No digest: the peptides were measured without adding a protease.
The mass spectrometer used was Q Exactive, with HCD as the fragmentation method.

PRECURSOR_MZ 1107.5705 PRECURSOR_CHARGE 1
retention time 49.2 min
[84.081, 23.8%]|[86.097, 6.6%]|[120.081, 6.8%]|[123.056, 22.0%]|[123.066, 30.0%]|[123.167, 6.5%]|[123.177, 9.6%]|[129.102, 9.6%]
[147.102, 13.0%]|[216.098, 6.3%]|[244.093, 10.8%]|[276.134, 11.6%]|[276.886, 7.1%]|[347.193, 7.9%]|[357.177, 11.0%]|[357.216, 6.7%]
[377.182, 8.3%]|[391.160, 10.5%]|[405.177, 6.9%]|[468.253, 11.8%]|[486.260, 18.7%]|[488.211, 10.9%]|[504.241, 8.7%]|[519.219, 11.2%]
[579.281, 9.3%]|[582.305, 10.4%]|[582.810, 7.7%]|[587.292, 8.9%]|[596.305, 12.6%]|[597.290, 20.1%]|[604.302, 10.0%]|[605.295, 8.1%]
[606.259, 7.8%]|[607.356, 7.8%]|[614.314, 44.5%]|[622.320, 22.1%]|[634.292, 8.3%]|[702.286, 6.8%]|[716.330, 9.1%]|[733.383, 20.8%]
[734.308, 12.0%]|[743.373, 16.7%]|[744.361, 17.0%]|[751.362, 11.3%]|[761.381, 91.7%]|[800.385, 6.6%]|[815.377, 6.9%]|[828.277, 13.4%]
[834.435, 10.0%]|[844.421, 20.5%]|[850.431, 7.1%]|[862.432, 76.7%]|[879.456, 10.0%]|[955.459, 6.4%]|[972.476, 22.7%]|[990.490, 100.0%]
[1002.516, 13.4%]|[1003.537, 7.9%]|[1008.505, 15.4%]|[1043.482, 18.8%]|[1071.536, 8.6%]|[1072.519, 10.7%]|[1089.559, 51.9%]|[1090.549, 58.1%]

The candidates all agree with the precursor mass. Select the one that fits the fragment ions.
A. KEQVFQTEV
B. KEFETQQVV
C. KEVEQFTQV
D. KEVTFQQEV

KEVEQFTQV, labeled C.

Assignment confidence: 0.99
Interpreted peaks:
84.081  immonium K-NH3
120.081  immonium F
276.134  int. QF
347.193  y3
357.177  int. VEQ
357.216  b3
377.182  int. QFT
405.177  int. EQF
486.260  b4
596.305  b5-H2O
597.290  b5-NH3
605.295  y5-NH3
614.314  b5
622.320  y5
743.373  b6-H2O
744.361  b6-NH3
751.362  y6
761.381  b6
834.435  a7
844.421  b7-H2O
850.431  y7
862.432  b7
972.476  b8-H2O
990.490  b8
1089.559  parent-H2O
1090.549  parent-NH3